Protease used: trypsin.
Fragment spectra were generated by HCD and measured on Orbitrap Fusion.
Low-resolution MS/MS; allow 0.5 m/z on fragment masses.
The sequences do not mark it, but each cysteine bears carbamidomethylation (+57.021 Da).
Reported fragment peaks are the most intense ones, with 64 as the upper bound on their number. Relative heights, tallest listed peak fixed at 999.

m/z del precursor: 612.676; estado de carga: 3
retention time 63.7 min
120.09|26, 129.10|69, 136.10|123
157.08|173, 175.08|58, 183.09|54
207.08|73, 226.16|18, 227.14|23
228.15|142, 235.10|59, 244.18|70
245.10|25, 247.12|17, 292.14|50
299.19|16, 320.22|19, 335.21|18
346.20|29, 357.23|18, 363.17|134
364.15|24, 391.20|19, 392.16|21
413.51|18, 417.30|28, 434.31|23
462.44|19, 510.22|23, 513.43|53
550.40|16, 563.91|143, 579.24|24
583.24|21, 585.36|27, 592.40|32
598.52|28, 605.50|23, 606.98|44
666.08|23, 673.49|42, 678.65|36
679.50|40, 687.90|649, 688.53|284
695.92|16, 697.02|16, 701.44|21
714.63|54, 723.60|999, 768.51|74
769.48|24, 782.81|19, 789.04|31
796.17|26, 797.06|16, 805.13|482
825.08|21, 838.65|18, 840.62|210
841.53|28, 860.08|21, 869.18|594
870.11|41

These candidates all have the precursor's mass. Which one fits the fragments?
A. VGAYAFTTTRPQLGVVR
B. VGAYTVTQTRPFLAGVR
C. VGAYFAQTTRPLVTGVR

Result: A, VGAYAFTTTRPQLGVVR. Compare the matched b and y ions: 14 for A, 8 for B and 10 for C.

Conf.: very high
Ions assigned:
- imm. F, 120.09
- a2, 129.10
- imm. Y, 136.10
- b2, 157.08
- y1, 175.08
- b3, 228.15
- a4, 363.17
- y9++, 513.43
- y10++, 563.91
- y12++, 687.90
- y13++, 723.60
- y7, 768.51
- y7 M+1, 769.48
- y14++, 805.13
- y15++, 840.62
- y16++, 869.18